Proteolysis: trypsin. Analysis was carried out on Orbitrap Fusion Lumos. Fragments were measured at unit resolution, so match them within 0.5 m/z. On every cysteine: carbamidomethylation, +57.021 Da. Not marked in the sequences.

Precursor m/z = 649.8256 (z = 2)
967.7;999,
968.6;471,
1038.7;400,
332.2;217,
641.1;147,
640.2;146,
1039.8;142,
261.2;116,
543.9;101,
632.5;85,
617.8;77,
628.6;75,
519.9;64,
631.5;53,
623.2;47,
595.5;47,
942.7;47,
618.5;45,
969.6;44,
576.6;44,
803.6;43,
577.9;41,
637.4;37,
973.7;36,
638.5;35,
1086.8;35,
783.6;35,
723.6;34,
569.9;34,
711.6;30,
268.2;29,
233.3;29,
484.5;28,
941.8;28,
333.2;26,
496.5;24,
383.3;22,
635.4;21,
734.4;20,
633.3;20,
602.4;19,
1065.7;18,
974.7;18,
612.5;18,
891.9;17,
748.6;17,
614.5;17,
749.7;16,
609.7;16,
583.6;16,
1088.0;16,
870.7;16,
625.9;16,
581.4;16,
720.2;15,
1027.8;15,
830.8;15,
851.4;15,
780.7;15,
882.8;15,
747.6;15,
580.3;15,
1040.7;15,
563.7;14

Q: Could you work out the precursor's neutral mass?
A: 1297.637 Da, i.e. (m/z − 1.00728) × 2.

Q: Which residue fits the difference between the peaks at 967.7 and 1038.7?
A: The gap is 71.0, which matches alanine (A), residue mass 71.0.

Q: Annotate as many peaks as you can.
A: 233.3 = a2 | 261.2 = b2 | 332.2 = b3 | 484.5 = y8(2+) | 641.1 = prec-H2O(2+) | 967.7 = y8 | 968.6 = y8 M+1 | 1038.7 = y9 | 1039.8 = y9 M+1

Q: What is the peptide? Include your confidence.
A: M(ox)IAPFFNDLSK (secure)

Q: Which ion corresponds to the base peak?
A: m/z 967.7 corresponds to y8, i.e. the last 8 residues (PFFNDLSK), charge 1+.

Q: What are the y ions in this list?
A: y8 and y9.

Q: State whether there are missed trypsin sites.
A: No missed sites.